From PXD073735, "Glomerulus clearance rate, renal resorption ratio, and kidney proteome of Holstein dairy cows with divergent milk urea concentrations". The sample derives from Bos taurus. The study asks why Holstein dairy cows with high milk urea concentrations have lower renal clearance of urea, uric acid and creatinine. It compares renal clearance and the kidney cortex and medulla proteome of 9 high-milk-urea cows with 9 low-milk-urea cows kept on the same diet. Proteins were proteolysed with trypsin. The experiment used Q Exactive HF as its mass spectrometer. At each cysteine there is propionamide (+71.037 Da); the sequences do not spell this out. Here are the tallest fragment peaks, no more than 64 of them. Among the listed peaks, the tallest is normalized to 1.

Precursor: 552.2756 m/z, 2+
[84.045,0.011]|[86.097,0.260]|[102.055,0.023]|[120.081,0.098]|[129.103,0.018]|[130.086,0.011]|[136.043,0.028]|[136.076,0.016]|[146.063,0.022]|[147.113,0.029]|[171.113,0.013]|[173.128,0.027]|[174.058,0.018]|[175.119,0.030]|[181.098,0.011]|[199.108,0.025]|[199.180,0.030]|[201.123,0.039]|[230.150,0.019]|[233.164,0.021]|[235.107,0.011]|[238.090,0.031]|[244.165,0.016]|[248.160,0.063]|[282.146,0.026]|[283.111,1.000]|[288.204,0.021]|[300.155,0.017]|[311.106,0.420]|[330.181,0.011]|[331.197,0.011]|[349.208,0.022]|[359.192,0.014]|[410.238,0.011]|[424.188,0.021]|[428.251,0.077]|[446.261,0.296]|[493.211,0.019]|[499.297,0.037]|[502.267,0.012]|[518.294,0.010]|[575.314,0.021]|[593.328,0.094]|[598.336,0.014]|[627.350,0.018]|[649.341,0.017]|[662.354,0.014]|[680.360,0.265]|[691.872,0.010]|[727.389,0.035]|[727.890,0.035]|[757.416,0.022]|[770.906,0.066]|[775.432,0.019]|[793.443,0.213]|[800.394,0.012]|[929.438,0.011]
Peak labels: y1 147.113, y2 248.160, y3 349.208, y4 446.261, y5 593.328, y6 680.360, y7 793.443, b2 311.106, b3 424.188, y1-H2O 129.103, y1-NH3 130.086, y2-H2O 230.150, y3-H2O 331.197, y4-H2O 428.251, y5-H2O 575.314, y6-H2O 662.354, y7-H2O 775.432, b4-H2O 493.211, a1 136.043, a2 283.111, int. PT-CO 171.113, int. LS-CO 173.128, int. PT-H2O 181.098, int. PT 199.108, int. LS 201.123, int. SF 235.107, int. PTT-H2O 282.146, int. PTT 300.155, imm(L/I) 86.097, imm(F) 120.081
Candidates:
- M(+31.99)FLSFPTTK | high
Calculated monoisotopic mass: 1102.5369 Da; Intensity explained: 85%; Backbone bonds with an ion: 7 of 8; Neutral mass: 1102.537 Da